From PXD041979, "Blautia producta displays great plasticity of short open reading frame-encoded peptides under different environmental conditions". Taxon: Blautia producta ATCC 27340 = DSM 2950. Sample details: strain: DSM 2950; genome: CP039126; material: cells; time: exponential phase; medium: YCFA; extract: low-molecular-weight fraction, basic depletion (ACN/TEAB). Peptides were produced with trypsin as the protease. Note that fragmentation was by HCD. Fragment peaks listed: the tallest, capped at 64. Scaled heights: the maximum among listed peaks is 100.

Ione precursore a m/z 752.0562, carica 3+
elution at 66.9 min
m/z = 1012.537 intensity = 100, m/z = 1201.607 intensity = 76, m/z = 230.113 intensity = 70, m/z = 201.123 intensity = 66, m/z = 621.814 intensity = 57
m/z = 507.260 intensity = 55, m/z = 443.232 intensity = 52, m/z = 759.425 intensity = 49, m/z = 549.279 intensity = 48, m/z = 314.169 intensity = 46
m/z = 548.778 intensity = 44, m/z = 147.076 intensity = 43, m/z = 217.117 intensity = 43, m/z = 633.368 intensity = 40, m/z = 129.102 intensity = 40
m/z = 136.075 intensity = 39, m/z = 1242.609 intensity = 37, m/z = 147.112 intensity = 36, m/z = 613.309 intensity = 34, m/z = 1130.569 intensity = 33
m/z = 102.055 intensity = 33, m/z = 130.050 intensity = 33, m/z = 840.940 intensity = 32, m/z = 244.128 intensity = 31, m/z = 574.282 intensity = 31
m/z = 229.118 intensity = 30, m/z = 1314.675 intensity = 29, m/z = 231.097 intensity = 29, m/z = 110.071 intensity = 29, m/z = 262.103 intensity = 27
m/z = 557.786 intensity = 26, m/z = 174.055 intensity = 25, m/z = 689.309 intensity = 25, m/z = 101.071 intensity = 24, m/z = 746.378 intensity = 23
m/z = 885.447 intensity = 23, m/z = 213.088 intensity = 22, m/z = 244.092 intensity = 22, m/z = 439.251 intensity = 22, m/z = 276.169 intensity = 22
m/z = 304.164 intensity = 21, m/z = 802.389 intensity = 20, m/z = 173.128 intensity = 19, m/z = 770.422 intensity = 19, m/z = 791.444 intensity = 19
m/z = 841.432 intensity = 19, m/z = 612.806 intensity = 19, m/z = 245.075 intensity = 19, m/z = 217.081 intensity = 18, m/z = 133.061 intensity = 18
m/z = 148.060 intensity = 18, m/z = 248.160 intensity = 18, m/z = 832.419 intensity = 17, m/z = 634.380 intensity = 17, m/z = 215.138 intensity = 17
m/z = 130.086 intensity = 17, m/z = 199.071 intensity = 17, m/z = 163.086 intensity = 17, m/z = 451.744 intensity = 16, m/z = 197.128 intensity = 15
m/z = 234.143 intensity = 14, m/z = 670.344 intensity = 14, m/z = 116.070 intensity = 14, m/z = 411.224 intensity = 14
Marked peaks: y1 +K 147.112; y2 +T 248.160; y3 +Y 411.224; y4 +Y 574.282; y5 +D 689.309; y6 +I 802.389; y8 +PL 1012.537; b5 633.368; b6 +H 770.422; b7 +D 885.447; b7^2 443.232; b8^2 +Q 507.260; b9^2 +T 557.786; b10 +Q 1242.609; b10^2 621.814; b11^2 +P 670.344; b14^2 +LID 840.940; y1-H2O 129.102; y1-NH3 130.086; y2-NH3^2 116.070; b9-H2O^2 548.778; b9-NH3^2 549.279; b10-H2O^2 612.806; b10-NH3^2 613.309; b14-NH3^2 832.419; precursor-NH3^3 746.378; int TV-CO 173.128; int LT-H2O 197.128; int TV 201.123; int LT 215.138; int ID 229.118; int QT 230.113; int DQ 244.092; int PLID 439.251; Q immonium 101.071; H immonium 110.071; Y immonium 136.075
Putative peptide: RLTVYHDQTQPLIDYYTK, almost certain
Molecular formula: C103H156N26O31
Intensity explained: 62%
Cleavages seen: 13 of 17
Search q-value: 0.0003
Order not fixed by the main ion series: R1-Y5